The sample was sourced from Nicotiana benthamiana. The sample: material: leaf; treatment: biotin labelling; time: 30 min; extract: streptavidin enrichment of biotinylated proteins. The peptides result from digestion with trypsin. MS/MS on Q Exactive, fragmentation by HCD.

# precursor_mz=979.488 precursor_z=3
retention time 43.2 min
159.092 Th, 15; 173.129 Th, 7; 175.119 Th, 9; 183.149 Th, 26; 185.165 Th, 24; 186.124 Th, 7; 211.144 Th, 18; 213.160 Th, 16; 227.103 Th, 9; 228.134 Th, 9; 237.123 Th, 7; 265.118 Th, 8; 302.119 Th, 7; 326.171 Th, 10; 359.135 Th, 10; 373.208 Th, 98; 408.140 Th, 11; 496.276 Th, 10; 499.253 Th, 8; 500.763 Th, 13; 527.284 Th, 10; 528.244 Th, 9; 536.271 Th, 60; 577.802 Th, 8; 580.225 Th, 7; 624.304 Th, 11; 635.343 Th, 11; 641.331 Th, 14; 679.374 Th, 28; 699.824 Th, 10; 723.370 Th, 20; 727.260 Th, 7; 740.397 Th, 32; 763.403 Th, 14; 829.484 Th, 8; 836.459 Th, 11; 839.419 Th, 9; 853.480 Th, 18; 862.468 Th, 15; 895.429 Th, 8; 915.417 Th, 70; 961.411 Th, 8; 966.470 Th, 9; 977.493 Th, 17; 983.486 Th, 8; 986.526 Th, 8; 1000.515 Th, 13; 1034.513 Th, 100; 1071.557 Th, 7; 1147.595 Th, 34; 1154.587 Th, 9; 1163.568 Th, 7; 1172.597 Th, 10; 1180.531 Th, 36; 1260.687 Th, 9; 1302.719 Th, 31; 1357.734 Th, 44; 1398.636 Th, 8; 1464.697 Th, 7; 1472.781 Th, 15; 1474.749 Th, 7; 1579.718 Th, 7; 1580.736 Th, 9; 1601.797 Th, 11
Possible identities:
- VIENANVIM(+15.99)ATYEDPLLGDVQVYPEK (prob. 99%)
Elemental formula: C131H206N30O44S
Monoisotopic mass: 2935.4525 Da
Matched intensity: 70%
Cleavages seen: 20 of 25
Neutral mass: 2935.442 Da
Order not shown by the fragments: V1-I2, E3-A5, P24-K26
Labelled peaks:
159.092 Th, 15 (unassigned); 173.129 Th, 7 (unassigned); 175.119 Th, 9 (unassigned); 183.149 Th, 26 (internal PL-CO); 185.165 Th, 24 (a2); 186.124 Th, 7 (unassigned); 211.144 Th, 18 (internal PL); 213.160 Th, 16 (b2); 227.103 Th, 9 (internal PE); 228.134 Th, 9 (internal VQ); 237.123 Th, 7 (internal TY-CO); 265.118 Th, 8 (internal TY); 302.119 Th, 7 (unassigned); 326.171 Th, 10 (internal DPL); 359.135 Th, 10 (unassigned); 373.208 Th, 98 (y3); 408.140 Th, 11 (internal YED); 496.276 Th, 10 (internal PLLGD); 499.253 Th, 8 (unassigned); 500.763 Th, 13 (unassigned); 527.284 Th, 10 (b5); 528.244 Th, 9 (unassigned); 536.271 Th, 60 (y4); 577.802 Th, 8 (unassigned); 580.225 Th, 7 (unassigned); 624.304 Th, 11 (b6-NH3); 635.343 Th, 11 (y5); 641.331 Th, 14 (b6); 679.374 Th, 28 (y12^2); 699.824 Th, 10 (unassigned); 723.370 Th, 20 (b7-NH3); 727.260 Th, 7 (unassigned); 740.397 Th, 32 (b7); 763.403 Th, 14 (y6); 829.484 Th, 8 (unassigned); 836.459 Th, 11 (b8-NH3); 839.419 Th, 9 (unassigned); 853.480 Th, 18 (b8); 862.468 Th, 15 (y7); 895.429 Th, 8 (unassigned); 915.417 Th, 70 (unassigned); 961.411 Th, 8 (unassigned); 966.470 Th, 9 (unassigned); 977.493 Th, 17 (y8); 983.486 Th, 8 (b9-NH3); 986.526 Th, 8 (unassigned); 1000.515 Th, 13 (b9); 1034.513 Th, 100 (y9); 1071.557 Th, 7 (b10); 1147.595 Th, 34 (y10); 1154.587 Th, 9 (b11-H2O); 1163.568 Th, 7 (unassigned); 1172.597 Th, 10 (b11); 1180.531 Th, 36 (unassigned); 1260.687 Th, 9 (y11); 1302.719 Th, 31 (unassigned); 1357.734 Th, 44 (y12); 1398.636 Th, 8 (unassigned); 1464.697 Th, 7 (b13); 1472.781 Th, 15 (y13); 1474.749 Th, 7 (unassigned); 1579.718 Th, 7 (b14); 1580.736 Th, 9 (unassigned); 1601.797 Th, 11 (y14)